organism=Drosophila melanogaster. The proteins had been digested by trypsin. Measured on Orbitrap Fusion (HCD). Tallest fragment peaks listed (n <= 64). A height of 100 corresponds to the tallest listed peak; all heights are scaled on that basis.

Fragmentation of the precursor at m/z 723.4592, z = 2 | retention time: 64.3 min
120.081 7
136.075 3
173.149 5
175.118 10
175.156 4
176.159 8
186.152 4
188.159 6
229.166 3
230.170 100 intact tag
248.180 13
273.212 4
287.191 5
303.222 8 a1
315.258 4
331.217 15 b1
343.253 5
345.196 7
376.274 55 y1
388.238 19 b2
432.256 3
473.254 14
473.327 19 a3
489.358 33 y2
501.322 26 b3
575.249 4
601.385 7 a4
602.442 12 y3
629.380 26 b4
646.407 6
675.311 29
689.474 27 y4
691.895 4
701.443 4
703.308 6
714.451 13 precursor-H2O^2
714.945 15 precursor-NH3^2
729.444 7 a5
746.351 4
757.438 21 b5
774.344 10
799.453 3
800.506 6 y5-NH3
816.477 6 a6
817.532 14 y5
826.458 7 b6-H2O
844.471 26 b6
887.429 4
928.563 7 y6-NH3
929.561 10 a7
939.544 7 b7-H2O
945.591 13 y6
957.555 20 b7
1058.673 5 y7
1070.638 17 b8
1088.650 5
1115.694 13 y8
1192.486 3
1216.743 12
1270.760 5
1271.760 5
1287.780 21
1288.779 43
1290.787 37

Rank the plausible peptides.
(+229.16)-TGLQQSILK(+229.16)
Reliability: firm, 99%

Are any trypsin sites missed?
No missed sites.